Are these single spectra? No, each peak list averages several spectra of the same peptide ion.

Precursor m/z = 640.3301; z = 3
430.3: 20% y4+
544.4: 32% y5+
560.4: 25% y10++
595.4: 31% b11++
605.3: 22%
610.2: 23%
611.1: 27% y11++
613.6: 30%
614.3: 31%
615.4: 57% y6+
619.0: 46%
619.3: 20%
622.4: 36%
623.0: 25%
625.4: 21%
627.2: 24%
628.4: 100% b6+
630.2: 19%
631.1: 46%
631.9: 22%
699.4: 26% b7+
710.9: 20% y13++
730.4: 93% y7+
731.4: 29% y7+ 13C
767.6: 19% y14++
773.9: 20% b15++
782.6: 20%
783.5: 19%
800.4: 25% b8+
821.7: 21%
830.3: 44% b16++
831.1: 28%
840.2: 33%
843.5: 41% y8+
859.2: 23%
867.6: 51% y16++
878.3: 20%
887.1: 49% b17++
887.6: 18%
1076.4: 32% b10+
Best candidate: GQAELEATFELDANGILK (confidence 99%)
Modifications: none
Explained intensity: 57%
Backbone bonds with an ion: 14 of 17
From protein: Ribosome-associated molecular chaperone sks2 (sks2, Q10284)
Taxon: Schizosaccharomyces pombe
Order taken from the database: G1-Q2, A3-E4, F9-E10

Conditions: The sample under study is from Schizosaccharomyces pombe. MS2 fragmentation method: CID. Expect fragment mass errors of up to 0.5 m/z.